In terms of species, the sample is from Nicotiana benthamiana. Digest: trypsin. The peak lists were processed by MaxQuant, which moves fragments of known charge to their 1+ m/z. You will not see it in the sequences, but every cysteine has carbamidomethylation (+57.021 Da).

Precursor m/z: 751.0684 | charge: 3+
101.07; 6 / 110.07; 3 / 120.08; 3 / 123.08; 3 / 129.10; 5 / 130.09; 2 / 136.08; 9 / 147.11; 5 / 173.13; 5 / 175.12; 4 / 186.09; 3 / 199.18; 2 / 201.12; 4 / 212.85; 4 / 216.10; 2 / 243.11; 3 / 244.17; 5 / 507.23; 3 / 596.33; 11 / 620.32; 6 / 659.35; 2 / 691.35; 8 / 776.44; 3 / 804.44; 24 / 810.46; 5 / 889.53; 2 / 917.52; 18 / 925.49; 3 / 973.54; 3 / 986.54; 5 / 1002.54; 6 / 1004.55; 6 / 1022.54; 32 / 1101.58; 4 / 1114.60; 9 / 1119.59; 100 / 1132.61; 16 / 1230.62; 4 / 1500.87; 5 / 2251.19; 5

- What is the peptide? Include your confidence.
  1. GGGPTHLAILSQPPDTIHGNLR 0.99

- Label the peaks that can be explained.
  101.07 immonium Q
110.07 immonium H
173.13 internal LS-CO
175.12 y1
201.12 internal LS
216.10 internal SQ
507.23 b6
596.33 y5
620.32 b7
691.35 b8
776.44 a9
804.44 b9
810.46 y7
889.53 a10
917.52 b10
925.49 y8
986.54 b11-H2O
1004.55 b11
1022.54 y9
1101.58 y10-H2O
1114.60 b12-H2O
1119.59 y10
1132.61 b12
1230.62 y11-NH3
2251.19 p

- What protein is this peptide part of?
  Phosphoenolpyruvate carboxylase (LOC104217758, A0A1U7VJ78, Nicotiana sylvestris), residues 644 to 665; number of other genes with the same peptide: 2.

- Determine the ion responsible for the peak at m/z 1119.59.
  mz=1119.59; ion=y10; description=the last 10 residues (PPDTIHGNLR), charge 1+

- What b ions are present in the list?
  b6, b7, b8, b9, b10, b11 and b12.